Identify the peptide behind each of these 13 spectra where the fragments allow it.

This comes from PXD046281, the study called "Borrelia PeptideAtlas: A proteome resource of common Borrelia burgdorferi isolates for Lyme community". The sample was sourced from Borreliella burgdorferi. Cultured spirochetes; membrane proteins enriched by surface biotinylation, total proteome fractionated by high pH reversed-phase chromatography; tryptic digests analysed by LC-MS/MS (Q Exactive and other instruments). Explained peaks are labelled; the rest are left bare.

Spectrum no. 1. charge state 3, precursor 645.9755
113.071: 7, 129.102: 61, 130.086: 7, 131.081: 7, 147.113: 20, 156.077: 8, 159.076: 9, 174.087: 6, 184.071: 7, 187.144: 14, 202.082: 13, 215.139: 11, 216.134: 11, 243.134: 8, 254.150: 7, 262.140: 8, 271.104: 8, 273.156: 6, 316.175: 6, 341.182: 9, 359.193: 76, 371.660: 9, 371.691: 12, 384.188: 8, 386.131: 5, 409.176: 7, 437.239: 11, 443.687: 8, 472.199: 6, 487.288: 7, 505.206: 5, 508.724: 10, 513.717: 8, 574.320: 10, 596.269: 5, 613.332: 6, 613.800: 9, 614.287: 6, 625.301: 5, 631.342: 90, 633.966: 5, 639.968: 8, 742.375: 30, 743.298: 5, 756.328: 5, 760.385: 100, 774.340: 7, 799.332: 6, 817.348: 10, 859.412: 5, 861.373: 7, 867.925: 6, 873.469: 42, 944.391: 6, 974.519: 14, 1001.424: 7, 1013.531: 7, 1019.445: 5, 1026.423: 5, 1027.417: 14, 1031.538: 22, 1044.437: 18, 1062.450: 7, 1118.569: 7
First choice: no reliable match
Measured neutral mass: 1934.905 Da

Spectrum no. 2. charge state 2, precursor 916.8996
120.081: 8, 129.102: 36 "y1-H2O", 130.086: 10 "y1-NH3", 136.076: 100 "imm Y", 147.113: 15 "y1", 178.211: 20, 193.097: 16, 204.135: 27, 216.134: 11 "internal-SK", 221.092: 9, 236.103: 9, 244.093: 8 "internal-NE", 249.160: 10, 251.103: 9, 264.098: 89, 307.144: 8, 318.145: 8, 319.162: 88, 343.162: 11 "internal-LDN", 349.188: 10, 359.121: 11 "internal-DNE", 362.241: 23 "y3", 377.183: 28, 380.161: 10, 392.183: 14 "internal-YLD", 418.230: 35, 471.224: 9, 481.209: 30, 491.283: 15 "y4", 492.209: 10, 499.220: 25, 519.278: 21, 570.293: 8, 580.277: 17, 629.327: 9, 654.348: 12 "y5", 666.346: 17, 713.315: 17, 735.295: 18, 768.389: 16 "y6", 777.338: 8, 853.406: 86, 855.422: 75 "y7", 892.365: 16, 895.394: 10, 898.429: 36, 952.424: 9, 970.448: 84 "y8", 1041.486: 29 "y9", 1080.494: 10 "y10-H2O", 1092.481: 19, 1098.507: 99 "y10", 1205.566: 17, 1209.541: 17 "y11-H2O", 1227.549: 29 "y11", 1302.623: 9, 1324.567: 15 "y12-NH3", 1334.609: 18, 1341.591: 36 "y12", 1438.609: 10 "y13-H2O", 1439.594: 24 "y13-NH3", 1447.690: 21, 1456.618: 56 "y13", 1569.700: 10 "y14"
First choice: [Acetyl]-GYLDNEGAN[Deamidated]SNYESKK selected as M+1
Confidence in the match: 99%
Explained intensity: 49%
Measured neutral mass: 1831.785 Da (M+1 peak)
Order not fixed by the main ion series: G1-Y2, S14-K15

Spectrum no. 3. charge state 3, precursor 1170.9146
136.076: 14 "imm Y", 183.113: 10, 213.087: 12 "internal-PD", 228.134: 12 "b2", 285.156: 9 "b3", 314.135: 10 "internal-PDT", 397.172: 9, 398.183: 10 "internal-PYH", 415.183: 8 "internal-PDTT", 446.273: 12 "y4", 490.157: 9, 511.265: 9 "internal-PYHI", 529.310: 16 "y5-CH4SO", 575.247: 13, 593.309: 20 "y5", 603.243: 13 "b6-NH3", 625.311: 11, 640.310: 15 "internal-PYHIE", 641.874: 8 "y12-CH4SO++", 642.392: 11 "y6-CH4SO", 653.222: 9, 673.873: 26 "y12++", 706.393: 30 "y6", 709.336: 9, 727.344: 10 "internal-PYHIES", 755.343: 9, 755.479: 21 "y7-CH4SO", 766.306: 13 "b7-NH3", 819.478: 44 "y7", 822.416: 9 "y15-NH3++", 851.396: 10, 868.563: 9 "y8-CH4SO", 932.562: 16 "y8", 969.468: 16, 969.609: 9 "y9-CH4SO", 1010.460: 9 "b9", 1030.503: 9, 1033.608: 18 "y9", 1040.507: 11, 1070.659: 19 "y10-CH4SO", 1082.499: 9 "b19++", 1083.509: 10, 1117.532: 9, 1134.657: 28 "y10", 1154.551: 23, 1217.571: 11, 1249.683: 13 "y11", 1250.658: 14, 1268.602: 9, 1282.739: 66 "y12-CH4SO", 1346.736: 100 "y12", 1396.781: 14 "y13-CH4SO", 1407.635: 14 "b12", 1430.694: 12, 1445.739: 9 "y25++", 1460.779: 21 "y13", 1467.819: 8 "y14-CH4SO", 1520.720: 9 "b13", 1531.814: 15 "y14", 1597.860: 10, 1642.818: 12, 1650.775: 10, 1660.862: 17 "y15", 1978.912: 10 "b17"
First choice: LNGDGYYLNPYHIESIEANPDTTILLM[Oxidation]NGKK selected as M+1
Confidence in the match: 99%
Explained intensity: 75%
Measured neutral mass: 3509.722 Da (M+1 peak)
Order not fixed by the main ion series: L1-N2, D4-Y6, Y7-N9, P10-H12, E14-I16, N28-K31

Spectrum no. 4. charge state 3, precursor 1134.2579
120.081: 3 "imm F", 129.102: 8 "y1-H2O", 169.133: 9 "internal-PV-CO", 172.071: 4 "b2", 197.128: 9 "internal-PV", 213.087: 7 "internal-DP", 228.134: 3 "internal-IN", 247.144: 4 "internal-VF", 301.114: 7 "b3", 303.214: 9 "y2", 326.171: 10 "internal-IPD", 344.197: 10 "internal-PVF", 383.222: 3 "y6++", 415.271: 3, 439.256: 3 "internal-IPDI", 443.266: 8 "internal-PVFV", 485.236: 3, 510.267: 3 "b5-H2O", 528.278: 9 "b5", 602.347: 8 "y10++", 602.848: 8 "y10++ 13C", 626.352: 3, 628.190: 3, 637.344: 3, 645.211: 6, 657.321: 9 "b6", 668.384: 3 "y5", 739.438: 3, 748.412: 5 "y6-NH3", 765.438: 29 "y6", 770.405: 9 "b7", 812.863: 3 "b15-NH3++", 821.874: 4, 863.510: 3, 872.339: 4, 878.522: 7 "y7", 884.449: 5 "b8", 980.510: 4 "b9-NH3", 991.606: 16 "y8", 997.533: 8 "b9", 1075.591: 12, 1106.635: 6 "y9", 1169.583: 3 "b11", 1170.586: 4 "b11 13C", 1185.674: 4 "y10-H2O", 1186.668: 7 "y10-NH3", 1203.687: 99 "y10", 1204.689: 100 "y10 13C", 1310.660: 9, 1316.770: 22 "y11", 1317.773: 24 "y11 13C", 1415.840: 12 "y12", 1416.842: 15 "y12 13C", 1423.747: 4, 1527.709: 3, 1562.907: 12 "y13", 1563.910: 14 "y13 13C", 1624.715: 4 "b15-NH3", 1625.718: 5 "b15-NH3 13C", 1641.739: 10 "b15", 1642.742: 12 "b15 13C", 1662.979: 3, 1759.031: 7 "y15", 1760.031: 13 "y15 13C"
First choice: NGEKVEINIGDNENDPVFVIPDILPHLDRK selected as M+1
Confidence in the match: 80%
Measured neutral mass: 3399.752 Da (M+1 peak)

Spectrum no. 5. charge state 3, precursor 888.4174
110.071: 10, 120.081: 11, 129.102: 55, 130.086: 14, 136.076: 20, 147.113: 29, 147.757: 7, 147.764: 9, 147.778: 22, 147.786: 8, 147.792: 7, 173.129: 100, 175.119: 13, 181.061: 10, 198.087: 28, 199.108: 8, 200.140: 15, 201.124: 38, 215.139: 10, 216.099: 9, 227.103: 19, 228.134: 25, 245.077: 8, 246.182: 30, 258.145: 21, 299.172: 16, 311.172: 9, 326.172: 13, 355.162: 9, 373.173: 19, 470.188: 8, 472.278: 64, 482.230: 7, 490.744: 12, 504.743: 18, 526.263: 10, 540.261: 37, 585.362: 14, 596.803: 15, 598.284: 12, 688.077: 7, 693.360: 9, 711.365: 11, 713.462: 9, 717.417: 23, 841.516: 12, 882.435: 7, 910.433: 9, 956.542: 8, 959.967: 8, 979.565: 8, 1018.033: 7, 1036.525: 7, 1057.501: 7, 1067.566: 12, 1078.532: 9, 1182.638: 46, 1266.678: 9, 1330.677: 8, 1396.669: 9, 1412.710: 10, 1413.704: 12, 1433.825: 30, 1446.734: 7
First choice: unassigned
Measured neutral mass: 2662.230 Da

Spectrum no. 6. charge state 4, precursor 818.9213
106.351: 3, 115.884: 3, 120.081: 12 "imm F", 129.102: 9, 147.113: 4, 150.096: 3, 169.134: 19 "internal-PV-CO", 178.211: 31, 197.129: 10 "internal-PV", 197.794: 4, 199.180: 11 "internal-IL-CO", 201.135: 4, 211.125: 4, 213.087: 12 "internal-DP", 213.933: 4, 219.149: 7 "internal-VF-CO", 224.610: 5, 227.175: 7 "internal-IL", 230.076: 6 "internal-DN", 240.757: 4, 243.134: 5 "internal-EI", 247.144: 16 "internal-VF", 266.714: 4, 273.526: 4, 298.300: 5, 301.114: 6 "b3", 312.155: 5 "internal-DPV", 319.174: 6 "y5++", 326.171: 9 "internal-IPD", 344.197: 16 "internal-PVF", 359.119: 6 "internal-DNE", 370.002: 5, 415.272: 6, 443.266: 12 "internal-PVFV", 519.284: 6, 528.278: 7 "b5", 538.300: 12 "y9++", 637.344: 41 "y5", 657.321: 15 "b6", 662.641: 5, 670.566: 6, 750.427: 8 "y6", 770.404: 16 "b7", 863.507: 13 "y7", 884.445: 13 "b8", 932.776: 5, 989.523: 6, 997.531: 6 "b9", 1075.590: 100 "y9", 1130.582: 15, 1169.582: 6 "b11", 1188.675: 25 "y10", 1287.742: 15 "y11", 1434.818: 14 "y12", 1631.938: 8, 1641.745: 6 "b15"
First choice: NGEKVEINIGDNENDPVFVIPDILPHLDR selected as M+1
Confidence in the match: 85%
Explained intensity: 75%
Measured neutral mass: 3271.656 Da (M+1 peak)
Order not fixed by the main ion series: N1-E3, K4-V5, G10-D11, N12-D15, P16-V17, P21-D22, P25-R29

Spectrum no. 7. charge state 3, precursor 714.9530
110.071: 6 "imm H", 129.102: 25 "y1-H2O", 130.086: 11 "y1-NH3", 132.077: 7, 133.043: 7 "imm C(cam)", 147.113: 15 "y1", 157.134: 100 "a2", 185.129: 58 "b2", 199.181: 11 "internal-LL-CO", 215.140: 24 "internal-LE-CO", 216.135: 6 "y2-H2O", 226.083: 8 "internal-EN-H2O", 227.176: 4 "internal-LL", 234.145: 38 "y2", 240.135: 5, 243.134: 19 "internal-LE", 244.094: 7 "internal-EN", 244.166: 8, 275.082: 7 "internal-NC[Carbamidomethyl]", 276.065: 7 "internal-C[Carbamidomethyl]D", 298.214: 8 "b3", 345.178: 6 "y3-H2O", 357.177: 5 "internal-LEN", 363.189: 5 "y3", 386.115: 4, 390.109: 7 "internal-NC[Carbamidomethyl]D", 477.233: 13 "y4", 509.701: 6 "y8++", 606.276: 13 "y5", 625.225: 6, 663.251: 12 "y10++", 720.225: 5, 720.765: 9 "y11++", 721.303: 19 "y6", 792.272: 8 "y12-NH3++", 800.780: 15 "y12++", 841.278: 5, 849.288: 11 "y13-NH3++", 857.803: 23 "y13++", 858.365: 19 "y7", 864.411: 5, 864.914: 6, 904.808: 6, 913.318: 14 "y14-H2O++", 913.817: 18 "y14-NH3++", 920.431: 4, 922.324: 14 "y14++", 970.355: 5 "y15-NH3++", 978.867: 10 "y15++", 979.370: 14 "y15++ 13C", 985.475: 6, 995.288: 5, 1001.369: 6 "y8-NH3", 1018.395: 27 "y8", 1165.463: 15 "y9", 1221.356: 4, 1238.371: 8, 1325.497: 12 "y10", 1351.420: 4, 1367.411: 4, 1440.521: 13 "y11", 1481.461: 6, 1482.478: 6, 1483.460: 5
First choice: ALLENC[Carbamidomethyl]DC[Carbamidomethyl]FC[Carbamidomethyl]HDENESK selected as M+2
Confidence in the match: 99%
Explained intensity: 86%
Measured neutral mass: 2141.837 Da (M+2 peak)
Order not fixed by the main ion series: A1-L2

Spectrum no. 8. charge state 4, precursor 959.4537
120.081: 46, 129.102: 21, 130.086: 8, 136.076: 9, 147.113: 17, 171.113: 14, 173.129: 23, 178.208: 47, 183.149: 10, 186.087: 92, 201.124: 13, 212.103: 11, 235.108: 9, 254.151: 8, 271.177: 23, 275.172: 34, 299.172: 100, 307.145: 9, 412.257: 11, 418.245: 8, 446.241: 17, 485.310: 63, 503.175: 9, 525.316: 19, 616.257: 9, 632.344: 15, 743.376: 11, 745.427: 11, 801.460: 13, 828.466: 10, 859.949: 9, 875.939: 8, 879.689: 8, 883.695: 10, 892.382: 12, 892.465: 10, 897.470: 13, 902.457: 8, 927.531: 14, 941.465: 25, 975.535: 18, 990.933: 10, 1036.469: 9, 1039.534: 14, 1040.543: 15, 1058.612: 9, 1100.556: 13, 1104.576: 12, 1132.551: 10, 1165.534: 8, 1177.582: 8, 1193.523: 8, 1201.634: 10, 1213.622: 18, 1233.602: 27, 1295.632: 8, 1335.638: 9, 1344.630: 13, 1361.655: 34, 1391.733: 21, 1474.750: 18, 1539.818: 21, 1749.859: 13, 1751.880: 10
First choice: no reliable match
Measured neutral mass: 3833.786 Da

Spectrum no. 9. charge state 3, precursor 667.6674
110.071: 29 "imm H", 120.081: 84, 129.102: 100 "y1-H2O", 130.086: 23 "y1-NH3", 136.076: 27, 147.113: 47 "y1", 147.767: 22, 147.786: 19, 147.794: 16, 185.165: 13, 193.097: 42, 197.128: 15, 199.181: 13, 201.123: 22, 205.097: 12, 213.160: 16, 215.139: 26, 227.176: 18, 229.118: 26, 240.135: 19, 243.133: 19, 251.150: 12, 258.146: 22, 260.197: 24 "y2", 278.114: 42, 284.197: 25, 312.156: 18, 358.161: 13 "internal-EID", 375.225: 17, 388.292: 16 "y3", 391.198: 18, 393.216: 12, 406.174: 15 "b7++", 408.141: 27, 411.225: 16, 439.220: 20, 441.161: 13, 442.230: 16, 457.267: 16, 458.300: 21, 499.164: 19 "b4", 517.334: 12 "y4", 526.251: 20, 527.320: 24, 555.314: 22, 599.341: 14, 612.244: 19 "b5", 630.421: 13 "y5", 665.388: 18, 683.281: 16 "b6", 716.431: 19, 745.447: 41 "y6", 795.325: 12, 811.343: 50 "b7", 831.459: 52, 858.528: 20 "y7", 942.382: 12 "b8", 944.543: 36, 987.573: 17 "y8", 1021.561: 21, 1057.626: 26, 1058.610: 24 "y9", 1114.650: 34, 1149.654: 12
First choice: N[Deamidated]MHDLAQMAEIDLEKIK selected as M+1
Confidence in the match: 99%
Explained intensity: 33%
Measured neutral mass: 1999.980 Da (M+1 peak)
Order not fixed by the main ion series: N1-D4

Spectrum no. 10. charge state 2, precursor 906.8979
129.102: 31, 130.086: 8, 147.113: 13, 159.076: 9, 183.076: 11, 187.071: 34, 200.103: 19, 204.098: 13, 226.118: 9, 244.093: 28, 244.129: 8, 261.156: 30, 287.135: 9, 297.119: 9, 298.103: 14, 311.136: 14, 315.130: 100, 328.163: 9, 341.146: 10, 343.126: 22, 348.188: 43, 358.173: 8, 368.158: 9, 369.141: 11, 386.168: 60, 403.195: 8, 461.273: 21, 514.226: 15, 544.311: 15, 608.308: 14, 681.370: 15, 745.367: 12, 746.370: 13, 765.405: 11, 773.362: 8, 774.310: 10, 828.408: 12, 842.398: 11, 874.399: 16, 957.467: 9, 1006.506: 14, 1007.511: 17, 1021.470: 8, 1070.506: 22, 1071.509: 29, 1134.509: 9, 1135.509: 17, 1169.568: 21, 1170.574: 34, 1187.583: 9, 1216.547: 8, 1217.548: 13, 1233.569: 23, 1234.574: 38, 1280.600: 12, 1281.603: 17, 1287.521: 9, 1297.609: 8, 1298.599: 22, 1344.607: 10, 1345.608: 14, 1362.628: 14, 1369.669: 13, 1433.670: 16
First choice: unidentified
Measured neutral mass: 1811.781 Da

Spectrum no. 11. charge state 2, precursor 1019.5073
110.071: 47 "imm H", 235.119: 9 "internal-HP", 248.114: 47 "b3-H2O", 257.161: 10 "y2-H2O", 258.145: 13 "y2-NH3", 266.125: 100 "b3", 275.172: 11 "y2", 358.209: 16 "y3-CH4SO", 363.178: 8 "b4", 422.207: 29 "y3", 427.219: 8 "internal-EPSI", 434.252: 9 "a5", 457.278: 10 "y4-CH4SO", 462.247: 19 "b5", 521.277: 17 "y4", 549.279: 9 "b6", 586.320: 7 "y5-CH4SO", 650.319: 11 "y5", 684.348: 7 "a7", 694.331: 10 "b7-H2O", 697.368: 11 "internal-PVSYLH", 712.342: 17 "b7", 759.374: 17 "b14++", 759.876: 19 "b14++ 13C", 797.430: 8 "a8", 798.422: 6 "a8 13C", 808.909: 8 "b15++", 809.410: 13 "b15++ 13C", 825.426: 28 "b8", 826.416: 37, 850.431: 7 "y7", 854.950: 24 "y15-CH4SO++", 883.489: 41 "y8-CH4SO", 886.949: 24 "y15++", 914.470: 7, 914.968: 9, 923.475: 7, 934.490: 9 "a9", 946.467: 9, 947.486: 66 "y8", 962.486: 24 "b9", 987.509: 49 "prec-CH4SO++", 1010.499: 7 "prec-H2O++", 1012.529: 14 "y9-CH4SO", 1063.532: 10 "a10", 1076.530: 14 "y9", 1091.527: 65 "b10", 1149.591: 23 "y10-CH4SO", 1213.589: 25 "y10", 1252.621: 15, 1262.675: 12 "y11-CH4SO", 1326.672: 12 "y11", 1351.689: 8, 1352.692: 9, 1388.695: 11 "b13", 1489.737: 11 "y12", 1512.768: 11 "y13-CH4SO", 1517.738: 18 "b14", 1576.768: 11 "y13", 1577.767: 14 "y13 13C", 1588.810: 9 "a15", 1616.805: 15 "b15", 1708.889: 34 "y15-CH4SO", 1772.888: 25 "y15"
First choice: GAHPVSYLHEPSIEVM[Oxidation]QK
Confidence in the match: 99%
Mass error: +0.5 ppm
Explained intensity: 92%
Measured neutral mass: 2037.000 Da
Order not fixed by the main ion series: G1-H3, S12-I13, Q17-K18

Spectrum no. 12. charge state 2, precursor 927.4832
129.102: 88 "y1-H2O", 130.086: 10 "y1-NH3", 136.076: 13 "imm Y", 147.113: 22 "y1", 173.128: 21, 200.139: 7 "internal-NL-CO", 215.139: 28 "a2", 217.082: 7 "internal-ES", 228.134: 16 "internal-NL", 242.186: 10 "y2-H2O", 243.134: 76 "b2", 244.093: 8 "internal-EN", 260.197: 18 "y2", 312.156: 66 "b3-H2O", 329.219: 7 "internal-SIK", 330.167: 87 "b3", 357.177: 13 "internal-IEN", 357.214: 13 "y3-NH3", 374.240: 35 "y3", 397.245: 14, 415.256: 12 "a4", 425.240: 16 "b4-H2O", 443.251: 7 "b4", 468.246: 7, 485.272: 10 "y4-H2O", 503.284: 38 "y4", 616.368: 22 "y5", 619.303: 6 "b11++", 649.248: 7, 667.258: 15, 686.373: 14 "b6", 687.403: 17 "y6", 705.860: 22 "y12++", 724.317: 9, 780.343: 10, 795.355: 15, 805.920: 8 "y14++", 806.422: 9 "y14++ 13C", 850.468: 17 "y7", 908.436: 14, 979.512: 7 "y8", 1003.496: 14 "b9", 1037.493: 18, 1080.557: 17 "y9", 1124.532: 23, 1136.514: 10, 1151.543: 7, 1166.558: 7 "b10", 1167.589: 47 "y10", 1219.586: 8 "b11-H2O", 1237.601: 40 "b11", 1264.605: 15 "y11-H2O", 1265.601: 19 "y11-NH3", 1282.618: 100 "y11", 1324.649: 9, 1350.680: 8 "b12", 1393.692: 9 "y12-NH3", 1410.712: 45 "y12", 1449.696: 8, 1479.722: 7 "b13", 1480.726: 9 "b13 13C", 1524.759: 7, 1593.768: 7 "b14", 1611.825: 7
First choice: LESIKN[Deamidated]STEYAIENLK selected as M+1
Confidence in the match: 99%
Explained intensity: 84%
Measured neutral mass: 1852.952 Da (M+1 peak)
Order not fixed by the main ion series: L1-E2

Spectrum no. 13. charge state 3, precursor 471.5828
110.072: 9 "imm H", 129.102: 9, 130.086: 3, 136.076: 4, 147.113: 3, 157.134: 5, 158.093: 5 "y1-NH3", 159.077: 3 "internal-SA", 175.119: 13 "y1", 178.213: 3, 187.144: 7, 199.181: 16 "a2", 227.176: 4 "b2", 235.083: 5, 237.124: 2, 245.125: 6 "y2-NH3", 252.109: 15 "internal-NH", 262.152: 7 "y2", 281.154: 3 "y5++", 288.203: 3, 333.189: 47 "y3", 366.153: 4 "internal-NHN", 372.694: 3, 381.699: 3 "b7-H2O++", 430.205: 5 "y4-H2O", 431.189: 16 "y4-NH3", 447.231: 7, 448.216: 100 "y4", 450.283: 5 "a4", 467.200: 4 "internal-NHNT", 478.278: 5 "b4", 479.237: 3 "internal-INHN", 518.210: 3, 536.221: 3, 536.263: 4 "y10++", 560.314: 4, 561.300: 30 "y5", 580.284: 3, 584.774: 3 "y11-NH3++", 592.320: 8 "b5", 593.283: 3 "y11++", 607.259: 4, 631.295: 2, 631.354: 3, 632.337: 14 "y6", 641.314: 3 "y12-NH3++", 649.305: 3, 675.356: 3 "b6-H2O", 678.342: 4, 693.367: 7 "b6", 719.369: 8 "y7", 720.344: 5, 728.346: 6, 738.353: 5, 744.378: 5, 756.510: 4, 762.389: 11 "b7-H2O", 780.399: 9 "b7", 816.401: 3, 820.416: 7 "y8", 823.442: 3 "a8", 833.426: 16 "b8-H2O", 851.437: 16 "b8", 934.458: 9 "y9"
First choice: IINHNTSAIN[Deamidated]ASR selected as M+1
Confidence in the match: 99%
Explained intensity: 79%
Measured neutral mass: 1411.727 Da (M+1 peak)
Order not fixed by the main ion series: none